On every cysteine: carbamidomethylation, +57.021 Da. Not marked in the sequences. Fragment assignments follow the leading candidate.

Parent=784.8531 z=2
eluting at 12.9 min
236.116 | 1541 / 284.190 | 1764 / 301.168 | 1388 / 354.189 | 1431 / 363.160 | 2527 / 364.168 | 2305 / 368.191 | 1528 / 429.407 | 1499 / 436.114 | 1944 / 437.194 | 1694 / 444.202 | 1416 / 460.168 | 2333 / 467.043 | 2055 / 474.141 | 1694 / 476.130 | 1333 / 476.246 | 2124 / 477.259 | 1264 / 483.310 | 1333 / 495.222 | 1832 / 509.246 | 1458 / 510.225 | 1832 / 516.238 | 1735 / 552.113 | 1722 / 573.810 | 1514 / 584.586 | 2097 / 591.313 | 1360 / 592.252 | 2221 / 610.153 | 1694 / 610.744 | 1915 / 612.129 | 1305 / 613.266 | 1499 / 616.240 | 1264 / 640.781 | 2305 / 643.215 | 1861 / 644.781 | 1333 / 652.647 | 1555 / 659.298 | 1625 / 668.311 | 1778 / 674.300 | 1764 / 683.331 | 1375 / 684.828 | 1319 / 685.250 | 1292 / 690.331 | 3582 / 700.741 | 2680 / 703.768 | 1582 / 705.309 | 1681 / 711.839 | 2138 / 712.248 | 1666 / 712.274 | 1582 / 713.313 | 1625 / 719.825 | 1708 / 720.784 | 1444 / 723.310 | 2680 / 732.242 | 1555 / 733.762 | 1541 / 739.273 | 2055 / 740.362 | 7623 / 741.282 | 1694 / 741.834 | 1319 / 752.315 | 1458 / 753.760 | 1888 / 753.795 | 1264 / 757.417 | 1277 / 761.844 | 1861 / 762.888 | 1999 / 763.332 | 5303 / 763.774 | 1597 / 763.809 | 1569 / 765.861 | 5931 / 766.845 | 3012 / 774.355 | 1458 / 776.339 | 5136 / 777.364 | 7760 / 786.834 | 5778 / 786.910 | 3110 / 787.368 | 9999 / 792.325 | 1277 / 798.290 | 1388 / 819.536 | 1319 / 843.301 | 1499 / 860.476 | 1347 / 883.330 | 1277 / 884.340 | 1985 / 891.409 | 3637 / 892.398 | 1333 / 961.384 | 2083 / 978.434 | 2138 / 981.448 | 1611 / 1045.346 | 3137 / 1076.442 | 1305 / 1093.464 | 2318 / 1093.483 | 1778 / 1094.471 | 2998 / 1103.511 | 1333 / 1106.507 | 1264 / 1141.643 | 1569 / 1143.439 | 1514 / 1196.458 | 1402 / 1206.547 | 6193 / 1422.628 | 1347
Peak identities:
* 777.364 = y7+
* 1206.547 = y11+
* 776.339 = prec-NH3++
* 891.409 = y8+
* 690.331 = y6+
* 363.160 = b3+
* 978.434 = y9+
* 476.246 = b4+
* 1093.483 = y10+
* 437.194 = y8-H2O++
* 659.298 = y12-NH3++
* 1422.628 = b13+
* 1076.442 = y10-NH3+
Matches:
  FSQLDSNSSNDINK [almost certain]
PTMs: none; Chemical formula: C64H101N19O27; Monoisotopic mass: 1567.7114 Da; Explained intensity: 19%; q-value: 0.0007; Stretches of unproven order: F1-Q3, S9-N13

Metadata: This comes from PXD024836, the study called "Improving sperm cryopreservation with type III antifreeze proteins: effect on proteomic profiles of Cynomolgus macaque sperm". Sample details: organism: Macaca fascicularis; material: sperm. Protease used: trypsin. Measurements were performed with timsTOF Pro as the instrument.